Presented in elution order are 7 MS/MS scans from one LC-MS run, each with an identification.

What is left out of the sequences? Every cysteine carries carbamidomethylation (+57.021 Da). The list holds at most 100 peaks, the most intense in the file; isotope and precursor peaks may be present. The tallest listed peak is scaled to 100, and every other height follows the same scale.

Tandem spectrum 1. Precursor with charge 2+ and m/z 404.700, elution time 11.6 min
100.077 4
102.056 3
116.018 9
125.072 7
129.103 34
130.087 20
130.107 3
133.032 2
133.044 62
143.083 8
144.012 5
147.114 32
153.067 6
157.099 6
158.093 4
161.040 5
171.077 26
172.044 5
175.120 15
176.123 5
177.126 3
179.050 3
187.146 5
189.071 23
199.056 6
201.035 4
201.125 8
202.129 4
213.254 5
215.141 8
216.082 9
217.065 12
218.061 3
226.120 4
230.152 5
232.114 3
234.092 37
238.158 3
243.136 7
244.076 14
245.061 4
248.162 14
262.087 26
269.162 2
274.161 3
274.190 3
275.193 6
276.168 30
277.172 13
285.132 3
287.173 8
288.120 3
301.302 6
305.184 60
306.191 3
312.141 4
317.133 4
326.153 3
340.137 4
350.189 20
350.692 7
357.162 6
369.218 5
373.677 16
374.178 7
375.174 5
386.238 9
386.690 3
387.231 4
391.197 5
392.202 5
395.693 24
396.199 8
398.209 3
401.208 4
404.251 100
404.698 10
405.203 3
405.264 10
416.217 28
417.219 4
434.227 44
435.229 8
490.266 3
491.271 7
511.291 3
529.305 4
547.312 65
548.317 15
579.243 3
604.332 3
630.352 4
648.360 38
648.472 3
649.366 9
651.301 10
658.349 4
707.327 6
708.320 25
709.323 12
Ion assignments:
m/z 147.11: y1
m/z 248.16: y2
m/z 305.18: y3
m/z 434.23: y4
m/z 547.31: y5
m/z 274.16: y5^2
m/z 648.36: y6
m/z 262.09: b2
m/z 375.17: b3
m/z 129.10: y1-18
m/z 130.09: y1-17
m/z 230.15: y2-18
m/z 287.17: y3-18
m/z 416.22: y4-18
m/z 529.31: y5-18
m/z 630.35: y6-18
m/z 244.08: b2-18
m/z 357.16: b3-18
m/z 133.04: a1
m/z 234.09: a2
m/z 395.69: p-18^2
m/z 404.70: p^2
m/z 187.15: internal TL-28
m/z 215.14: internal TL
m/z 243.14: internal LE
m/z 288.12: internal EGT
m/z 401.21: internal TLEG
m/z 102.06: immonium E
m/z 130.11: y1-18 13C
m/z 306.19: y3 13C
m/z 396.20: p-18^2 13C
m/z 405.20: p^2 13C
m/z 417.22: y4-18 13C
m/z 435.23: y4 13C
m/z 548.32: y5 13C
m/z 649.37: y6 13C
Peptide call: CTLEGTK
Confidence in the match: 99%
Could also be: none
Modifications: only the fixed ones
Calculated mass: 807.3797 Da
Looks chimeric with: VGCVDTR [z=2] - b2 157.10, y1 175.12, y2 276.17, b3 317.13, y3 391.20, y4 490.27, y6 707.33

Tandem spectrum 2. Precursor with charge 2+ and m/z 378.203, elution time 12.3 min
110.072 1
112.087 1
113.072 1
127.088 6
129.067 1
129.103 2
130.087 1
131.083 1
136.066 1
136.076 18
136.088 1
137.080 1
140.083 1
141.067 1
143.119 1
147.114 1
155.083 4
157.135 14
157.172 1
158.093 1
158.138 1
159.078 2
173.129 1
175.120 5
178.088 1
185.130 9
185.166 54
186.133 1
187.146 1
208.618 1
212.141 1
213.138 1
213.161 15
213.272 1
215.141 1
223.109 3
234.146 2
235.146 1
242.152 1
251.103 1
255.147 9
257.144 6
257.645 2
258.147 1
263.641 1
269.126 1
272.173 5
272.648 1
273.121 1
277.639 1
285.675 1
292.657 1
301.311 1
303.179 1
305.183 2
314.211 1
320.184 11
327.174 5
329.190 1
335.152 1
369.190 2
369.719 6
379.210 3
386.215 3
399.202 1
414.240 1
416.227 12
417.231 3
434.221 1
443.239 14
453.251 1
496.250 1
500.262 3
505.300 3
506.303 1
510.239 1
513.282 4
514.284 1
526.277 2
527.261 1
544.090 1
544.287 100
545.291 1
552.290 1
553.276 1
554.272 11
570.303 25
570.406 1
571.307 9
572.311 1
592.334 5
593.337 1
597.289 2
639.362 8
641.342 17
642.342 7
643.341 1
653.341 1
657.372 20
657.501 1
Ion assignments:
m/z 147.11: y1
m/z 234.15: y2
m/z 305.18: y3
m/z 505.30: y5
m/z 592.33: y6
m/z 251.10: b2
m/z 129.10: y1-18
m/z 130.09: y1-17
m/z 223.11: a2
m/z 136.08: immonium Y
m/z 137.08: immonium Y 13C
m/z 235.15: y2 13C
m/z 506.30: y5 13C
m/z 593.34: y6 13C
Peptide call: YSSLASK
Confidence in the match: 90%
Could also be: none
Modifications: none
Calculated mass: 754.3861 Da

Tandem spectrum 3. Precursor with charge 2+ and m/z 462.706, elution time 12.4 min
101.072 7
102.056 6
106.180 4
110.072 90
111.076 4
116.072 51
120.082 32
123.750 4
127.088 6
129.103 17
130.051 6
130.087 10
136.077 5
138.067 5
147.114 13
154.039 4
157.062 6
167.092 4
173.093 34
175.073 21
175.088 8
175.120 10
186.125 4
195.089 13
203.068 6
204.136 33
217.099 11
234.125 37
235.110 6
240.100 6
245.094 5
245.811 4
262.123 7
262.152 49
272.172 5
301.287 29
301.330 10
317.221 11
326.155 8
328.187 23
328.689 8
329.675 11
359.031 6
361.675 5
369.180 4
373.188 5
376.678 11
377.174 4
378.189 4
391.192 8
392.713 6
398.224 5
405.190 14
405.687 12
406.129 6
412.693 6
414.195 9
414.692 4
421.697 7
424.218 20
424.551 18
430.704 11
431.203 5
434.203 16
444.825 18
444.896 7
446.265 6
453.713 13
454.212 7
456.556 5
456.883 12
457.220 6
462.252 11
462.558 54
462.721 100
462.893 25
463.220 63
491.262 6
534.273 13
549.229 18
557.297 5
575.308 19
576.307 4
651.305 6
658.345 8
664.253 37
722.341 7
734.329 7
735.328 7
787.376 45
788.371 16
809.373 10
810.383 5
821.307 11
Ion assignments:
m/z 147.11: y1
m/z 204.14: y2
m/z 317.22: y3
m/z 446.27: y4
m/z 575.31: y5
m/z 722.34: y6
m/z 361.68: y6^2
m/z 809.37: y7
m/z 405.19: y7^2
m/z 203.07: b2
m/z 129.10: y1-18
m/z 130.09: y1-17
m/z 186.13: y2-18
m/z 557.30: y5-18
m/z 658.35: y6-64
m/z 329.68: y6-64^2
m/z 373.19: y7-64^2
m/z 175.07: a2
m/z 430.70: p-64^2
m/z 102.06: immonium E
m/z 405.69: y7^2 13C
m/z 431.20: p-64^2 13C
m/z 576.31: y5 13C
m/z 810.38: y7 13C
Peptide call: DSM[+15.9949]EELGK
Confidence in the match: 99%
Could also be: none
Modifications: oxidation on M3
Calculated mass: 923.3906 Da

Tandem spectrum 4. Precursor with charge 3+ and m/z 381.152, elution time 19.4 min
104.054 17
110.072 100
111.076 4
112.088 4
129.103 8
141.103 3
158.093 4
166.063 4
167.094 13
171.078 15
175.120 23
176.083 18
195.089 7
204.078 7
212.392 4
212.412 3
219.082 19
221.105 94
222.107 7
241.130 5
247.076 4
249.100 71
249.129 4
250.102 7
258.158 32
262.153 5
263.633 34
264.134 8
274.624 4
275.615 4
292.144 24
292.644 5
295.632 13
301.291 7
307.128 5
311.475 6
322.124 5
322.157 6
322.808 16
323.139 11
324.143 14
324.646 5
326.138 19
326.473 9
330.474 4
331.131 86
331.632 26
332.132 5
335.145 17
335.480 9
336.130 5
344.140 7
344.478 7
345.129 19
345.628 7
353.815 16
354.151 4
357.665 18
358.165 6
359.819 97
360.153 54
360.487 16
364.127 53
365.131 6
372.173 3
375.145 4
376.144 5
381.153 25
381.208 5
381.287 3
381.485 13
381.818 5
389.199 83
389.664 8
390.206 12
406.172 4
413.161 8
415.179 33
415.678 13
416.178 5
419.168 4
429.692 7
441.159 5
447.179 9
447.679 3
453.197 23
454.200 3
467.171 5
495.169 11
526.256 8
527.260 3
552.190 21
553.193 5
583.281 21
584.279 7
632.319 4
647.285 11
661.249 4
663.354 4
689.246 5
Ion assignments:
m/z 175.12: y1
m/z 322.16: y2
m/z 453.20: y3
m/z 295.63: y4^2
m/z 647.29: y5
m/z 324.14: y5^2
m/z 389.66: y6^2
m/z 447.18: y7^2
m/z 344.14: y8^3
m/z 249.10: b2
m/z 364.13: b3
m/z 495.17: b4
m/z 552.19: b5
m/z 689.25: b6
m/z 345.13: b6^2
m/z 158.09: y1-17
m/z 258.16: y2-64
m/z 389.20: y3-64
m/z 526.26: y4-64
m/z 263.63: y4-64^2
m/z 583.28: y5-64
m/z 292.14: y5-64^2
m/z 357.67: y6-64^2
m/z 415.18: y7-64^2
m/z 221.11: a2
m/z 336.13: a3
m/z 467.17: a4
m/z 661.25: a6
m/z 359.82: p-64^3
m/z 375.15: p-18^3
m/z 381.15: p^3
m/z 441.16: internal HDMG
m/z 104.05: immonium M
m/z 110.07: immonium H
m/z 112.09: immonium R-17
m/z 111.08: immonium H 13C
m/z 222.11: a2 13C
m/z 250.10: b2 13C
m/z 264.13: y4-64^2 13C
m/z 292.64: y5-64^2 13C
m/z 324.65: y5^2 13C
m/z 344.48: y8^3 13C
m/z 345.63: b6^2 13C
m/z 358.17: y6-64^2 13C
m/z 360.15: p-64^3 13C
m/z 360.49: p-64^3 13C2
m/z 365.13: b3 13C
m/z 381.49: p^3 13C
m/z 381.82: p^3 13C2
m/z 390.21: y3-64 13C
m/z 415.68: y7-64^2 13C
m/z 416.18: y7-64^2 13C2
m/z 447.68: y7^2 13C
m/z 454.20: y3 13C
m/z 527.26: y4-64 13C
m/z 553.19: b5 13C
m/z 584.28: y5-64 13C
Peptide call: [-17.0265]-QHDMGHMM[+15.9949]R
Confidence in the match: 85%
Could also be: [-17.0265]-QHDMGHM[+15.9949]MR (10%)
The site of the modification is ambiguous.
Modifications: cyclisation to pyroglutamate on the N-terminus and oxidation on M8
Calculated mass: 1140.4263 Da

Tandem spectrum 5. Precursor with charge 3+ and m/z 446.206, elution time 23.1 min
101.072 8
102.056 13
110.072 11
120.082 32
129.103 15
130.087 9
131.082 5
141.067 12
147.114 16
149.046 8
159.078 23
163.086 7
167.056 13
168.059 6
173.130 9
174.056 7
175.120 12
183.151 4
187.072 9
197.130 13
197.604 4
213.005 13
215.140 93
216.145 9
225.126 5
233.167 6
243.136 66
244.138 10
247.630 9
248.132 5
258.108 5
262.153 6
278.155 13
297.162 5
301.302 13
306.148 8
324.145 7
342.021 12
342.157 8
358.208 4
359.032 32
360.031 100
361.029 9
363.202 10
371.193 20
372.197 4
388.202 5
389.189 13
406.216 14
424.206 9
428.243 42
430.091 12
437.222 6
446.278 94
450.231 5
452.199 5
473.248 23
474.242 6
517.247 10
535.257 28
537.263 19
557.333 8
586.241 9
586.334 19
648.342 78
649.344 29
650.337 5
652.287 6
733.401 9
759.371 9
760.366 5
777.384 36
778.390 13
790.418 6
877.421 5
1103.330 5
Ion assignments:
m/z 175.12: y1
m/z 262.15: y2
m/z 363.20: y3
m/z 450.23: y4
m/z 537.26: y5
m/z 652.29: y6
m/z 342.16: b3
m/z 586.24: b5
m/z 244.14: y2-18
m/z 324.15: b3-18
m/z 110.07: immonium H
m/z 120.08: immonium F
Peptide call: GFHPM[+15.9949]VDSSTSR
Confidence in the match: 90%
Could also be: none
Modifications: oxidation on M5
Calculated mass: 1335.5877 Da
Looks chimeric with: TGFLSNPR [z=2] - b2 159.08, b3 306.15, y4 473.25, y5 586.33, y6 733.40, y7 790.42

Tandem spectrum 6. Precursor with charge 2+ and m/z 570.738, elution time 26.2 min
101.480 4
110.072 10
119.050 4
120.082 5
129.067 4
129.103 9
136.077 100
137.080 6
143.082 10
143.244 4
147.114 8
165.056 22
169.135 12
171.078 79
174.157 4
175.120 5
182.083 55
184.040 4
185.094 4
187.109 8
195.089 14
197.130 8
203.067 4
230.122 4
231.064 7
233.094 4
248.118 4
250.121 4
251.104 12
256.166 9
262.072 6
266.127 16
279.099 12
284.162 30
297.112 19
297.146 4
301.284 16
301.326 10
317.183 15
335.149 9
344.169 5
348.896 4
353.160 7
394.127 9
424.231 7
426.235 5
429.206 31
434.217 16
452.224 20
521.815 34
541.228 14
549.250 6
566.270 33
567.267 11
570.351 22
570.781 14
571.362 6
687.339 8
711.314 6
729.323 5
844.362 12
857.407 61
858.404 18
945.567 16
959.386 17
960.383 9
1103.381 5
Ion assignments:
m/z 182.08: y1
m/z 297.11: y2
m/z 195.09: b2
m/z 266.13: b3
m/z 353.16: b4
m/z 452.22: b5
m/z 566.27: b6
m/z 729.32: b7
m/z 844.36: b8
m/z 959.39: b9
m/z 279.10: y2-18
m/z 394.13: y3-18
m/z 248.12: b3-18
m/z 335.15: b4-18
m/z 434.22: b5-18
m/z 549.25: b6-17
m/z 711.31: b7-18
m/z 424.23: a5
m/z 129.07: internal GA
m/z 187.11: internal SV
m/z 203.07: internal DD-28
m/z 231.06: internal DD
m/z 110.07: immonium H
m/z 136.08: immonium Y
m/z 137.08: immonium Y 13C
m/z 567.27: b6 13C
m/z 960.38: b9 13C
Peptide call: HGASVNYDDY
Confidence in the match: 99%
Could also be: none
Modifications: none
Calculated mass: 1139.4520 Da

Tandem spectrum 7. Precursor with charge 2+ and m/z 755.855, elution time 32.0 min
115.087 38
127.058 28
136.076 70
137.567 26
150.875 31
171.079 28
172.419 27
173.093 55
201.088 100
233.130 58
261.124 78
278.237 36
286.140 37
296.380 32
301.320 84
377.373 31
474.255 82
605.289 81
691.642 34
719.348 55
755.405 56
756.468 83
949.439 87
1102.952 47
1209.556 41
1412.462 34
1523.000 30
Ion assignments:
m/z 474.26: y4
m/z 719.35: y6
m/z 949.44: y8
m/z 1209.56: y10
m/z 605.29: y10^2
m/z 201.09: b2
m/z 173.09: a2
m/z 233.13: internal PY-28
m/z 261.12: internal PY
m/z 136.08: immonium Y
Peptide call: AETPYMVMNPETK
Confidence in the match: 90%
Could also be: none
Modifications: none
Calculated mass: 1509.6844 Da

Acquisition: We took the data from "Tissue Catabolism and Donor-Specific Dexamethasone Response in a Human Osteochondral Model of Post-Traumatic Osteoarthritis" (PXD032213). Taxon: Homo sapiens. Sample conditions: material: explant culture medium; clinical group: normal (Collins grade 0-1); treatment: no treatment; time: pooled medium days 3-21; medium: low-glucose phenol red-free DMEM. Proteolytic enzyme: trypsin. Tandem mass spectra were obtained on Q Exactive HF-X by means of HCD fragmentation.